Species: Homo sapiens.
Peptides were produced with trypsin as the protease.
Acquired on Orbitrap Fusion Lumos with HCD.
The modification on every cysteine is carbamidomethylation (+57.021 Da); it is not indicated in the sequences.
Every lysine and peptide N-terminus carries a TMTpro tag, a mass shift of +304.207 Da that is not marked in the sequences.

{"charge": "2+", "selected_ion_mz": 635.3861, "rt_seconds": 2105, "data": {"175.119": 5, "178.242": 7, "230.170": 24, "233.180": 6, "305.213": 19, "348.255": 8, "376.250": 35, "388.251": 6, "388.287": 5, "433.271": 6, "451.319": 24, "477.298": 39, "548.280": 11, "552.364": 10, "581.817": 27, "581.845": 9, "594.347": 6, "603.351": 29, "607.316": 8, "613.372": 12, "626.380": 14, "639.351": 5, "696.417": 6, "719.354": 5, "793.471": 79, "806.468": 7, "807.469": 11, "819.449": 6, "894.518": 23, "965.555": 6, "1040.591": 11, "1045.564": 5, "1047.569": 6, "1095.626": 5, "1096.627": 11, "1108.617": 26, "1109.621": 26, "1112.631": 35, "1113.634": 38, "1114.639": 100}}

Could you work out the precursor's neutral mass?
M = (m/z − 1.00728) × 2 = 1268.758 Da.

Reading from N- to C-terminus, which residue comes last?
Residue: lysine (K).

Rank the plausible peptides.
ATPGSTK
Confidence: 0.95

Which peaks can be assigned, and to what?
451.319 [y1], 552.364 [y2], 696.417 [y4], 793.471 [y5], 894.518 [y6], 376.250 [b1], 477.298 [b2], 819.449 [b6], 348.255 [a1], 626.380 [precursor-H2O^2], 305.213 [whole tag]

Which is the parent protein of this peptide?
DNA-directed RNA polymerase I subunit RPA34 (POLR1G, O15446), residues 455 to 461.

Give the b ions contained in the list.
b1, b2 and b6.